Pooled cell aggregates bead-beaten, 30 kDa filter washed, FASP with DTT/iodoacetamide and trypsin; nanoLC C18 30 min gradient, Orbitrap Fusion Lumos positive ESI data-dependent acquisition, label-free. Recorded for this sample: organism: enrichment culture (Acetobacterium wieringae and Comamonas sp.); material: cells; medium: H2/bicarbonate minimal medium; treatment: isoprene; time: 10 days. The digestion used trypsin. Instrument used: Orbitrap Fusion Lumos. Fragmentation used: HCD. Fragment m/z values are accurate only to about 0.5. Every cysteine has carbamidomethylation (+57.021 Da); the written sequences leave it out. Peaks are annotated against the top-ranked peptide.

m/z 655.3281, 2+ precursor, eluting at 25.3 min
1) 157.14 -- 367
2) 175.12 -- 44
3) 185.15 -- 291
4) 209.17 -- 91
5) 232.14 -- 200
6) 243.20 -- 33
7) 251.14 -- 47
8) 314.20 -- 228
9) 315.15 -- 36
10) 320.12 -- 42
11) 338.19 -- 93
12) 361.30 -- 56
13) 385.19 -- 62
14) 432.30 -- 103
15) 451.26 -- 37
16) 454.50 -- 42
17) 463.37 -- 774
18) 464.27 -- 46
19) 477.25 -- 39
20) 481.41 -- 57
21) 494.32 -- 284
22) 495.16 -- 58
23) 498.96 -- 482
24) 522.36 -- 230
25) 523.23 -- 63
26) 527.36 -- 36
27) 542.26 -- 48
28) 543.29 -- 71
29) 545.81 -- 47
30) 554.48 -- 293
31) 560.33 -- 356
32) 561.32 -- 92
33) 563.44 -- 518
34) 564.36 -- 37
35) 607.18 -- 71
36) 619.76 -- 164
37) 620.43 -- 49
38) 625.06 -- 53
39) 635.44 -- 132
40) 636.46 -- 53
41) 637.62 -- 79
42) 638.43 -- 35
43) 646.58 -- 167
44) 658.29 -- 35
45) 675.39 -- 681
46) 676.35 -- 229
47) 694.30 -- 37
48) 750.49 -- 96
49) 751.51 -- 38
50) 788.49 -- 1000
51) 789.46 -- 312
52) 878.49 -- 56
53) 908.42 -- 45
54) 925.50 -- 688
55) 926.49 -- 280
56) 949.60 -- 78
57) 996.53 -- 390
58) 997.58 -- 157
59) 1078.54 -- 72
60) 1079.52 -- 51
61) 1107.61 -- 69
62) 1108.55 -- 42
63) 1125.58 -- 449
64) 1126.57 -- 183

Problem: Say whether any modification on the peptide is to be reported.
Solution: No reportable modification.

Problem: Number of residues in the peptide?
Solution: The peptide is 12 residues long.

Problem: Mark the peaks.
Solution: y1 +R = 175.12, y2 +G = 232.14, y3 +E = 361.30, y4 +A = 432.30, y5 +Q = 560.33, y6 +D = 675.39, y6²⁺ = 338.19, y7 +L = 788.49, y8 +H = 925.50, y8²⁺ = 463.37, y9 +A = 996.53, y9²⁺ = 498.96, y10 +E = 1125.58, y10²⁺ = 563.44, y11²⁺ +I = 619.76, b2 +AI = 185.15, b3 +E = 314.20, b4 +A = 385.19, b5 +H = 522.36, b6 +L = 635.44, b7 +D = 750.49, b8 +Q = 878.49, b9 +A = 949.60, b10 +E = 1078.54, y5-H2O = 542.26, y5-NH3 = 543.29, y6-NH3 = 658.29, y8-NH3 = 908.42, y10-H2O²⁺ = 554.48, a2 = 157.14, a5 = 494.32, precursor-H2O²⁺ = 646.58, b5 isotope = 523.23, y5 isotope = 561.32, b6 isotope = 636.46, y6 isotope = 676.35, b7 isotope = 751.51, y7 isotope = 789.46, y8 isotope = 926.49, y9 isotope = 997.58, b10 isotope = 1079.52, y10 isotope = 1126.57

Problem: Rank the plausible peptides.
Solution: AIEAHLDQAEGR (0.99)

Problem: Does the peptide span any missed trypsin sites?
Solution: No missed sites.

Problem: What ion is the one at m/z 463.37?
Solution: The peak at m/z 463.37 comes from y8²⁺, that is, the last 8 residues (HLDQAEGR), charge 2+.

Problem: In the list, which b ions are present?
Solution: b2, b3, b4, b5, b6, b7, b8, b9 and b10.

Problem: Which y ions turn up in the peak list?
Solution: y1, y2, y3, y4, y5, y6, y7, y8, y9, y10 and y11.